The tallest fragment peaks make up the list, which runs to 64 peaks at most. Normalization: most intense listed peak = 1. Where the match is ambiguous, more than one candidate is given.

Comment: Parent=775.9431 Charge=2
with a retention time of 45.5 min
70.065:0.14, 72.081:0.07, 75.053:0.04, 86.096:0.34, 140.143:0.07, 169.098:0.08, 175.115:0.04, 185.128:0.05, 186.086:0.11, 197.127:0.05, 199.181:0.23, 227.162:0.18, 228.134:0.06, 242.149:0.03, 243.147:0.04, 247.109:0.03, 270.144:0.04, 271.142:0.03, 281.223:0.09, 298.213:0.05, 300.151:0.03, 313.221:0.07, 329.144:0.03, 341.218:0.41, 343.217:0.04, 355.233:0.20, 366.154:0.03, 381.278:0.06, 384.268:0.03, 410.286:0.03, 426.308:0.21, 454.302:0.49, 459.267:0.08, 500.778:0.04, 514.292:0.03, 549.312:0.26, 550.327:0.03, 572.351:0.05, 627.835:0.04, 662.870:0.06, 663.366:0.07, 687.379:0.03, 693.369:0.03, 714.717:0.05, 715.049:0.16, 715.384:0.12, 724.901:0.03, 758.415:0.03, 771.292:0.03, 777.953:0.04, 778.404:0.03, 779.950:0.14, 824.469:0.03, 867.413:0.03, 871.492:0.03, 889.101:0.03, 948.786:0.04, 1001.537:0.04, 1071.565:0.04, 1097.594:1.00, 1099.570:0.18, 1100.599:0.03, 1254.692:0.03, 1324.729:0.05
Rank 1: LIAGVPELADIANVR
Match probability: 0.65
Close rivals: LIAGVPELADLANVR (prob. 0.30)
The I/L forms fit the peaks equally well.
Fragment ions under the best match: 459.267 -> y4 | 572.351 -> y5 | 687.379 -> y6 | 758.415 -> y7 | 871.492 -> y8 | 500.778 -> y9²⁺ | 1097.594 -> y10 | 1324.729 -> y13 | 662.870 -> y13²⁺ | 298.213 -> b3 | 355.233 -> b4 | 454.302 -> b5 | 199.181 -> a2 | 426.308 -> a5 | 185.128 -> IA internal | 186.086 -> AN internal | 197.127 -> VP internal | 228.134 -> AGV internal | 242.149 -> IAG internal | 341.218 -> IAGV internal | 70.065 -> Imm-P | 72.081 -> Imm-V | 86.096 -> Imm-L/I | 663.366 -> y13²⁺ 13C

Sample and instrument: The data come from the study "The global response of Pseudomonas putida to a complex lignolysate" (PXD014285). Taxonomy: Pseudomonas putida KT2440. Cell pellet proteins extracted, quantified by BioRad DC assay, reduced, alkylated, trypsin digested; 20 ug peptides analysed on Agilent 1290 UHPLC coupled to 6550 iFunnel Q-TOF. Conditions of this sample: strain: KT2440; material: cell pellet; time: 10 hours. enzyme=trypsin. Acquisition was done on 6550 iFunnel Q-TOF LC/MS.